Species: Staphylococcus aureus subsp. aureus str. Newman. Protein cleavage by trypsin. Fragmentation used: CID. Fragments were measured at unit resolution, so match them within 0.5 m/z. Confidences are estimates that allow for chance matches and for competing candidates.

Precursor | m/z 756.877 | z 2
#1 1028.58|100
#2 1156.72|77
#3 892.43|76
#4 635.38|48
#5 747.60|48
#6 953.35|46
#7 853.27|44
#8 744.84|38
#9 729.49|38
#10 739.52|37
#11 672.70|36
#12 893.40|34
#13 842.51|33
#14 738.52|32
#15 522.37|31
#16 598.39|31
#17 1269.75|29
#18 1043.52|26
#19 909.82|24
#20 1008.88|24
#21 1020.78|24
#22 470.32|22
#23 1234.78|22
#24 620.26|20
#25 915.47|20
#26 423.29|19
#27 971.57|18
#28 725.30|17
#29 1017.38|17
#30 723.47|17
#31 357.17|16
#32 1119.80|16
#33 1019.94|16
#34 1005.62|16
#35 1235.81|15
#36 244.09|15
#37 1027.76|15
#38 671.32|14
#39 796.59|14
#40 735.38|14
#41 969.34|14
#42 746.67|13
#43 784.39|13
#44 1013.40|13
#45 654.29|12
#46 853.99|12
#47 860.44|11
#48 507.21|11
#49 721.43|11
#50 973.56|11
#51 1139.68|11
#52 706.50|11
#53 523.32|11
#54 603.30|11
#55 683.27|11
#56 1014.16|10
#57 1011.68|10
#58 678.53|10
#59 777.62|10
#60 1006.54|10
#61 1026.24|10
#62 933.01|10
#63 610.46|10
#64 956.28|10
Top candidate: DQIQGELMQSLDK[+8.0142]
Probability: 0.99
Theoretical neutral mass: 1511.7381 Da
Share of listed intensity explained: 38%
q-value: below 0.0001
Precursor neutral mass: 1511.739 Da
Stretches of unproven order: D1-Q2, S10-K13
Fragment matches:
244.09,b2
357.17,b3
470.32,y4
598.39,y5
635.38,y11²⁺
654.29,b6-NH3
671.32,b6
729.49,y6
747.60,precursor-H2O²⁺
784.39,b7
842.51,y7
915.47,b8
971.57,y8
1028.58,y9
1043.52,b9
1156.72,y10
1269.75,y11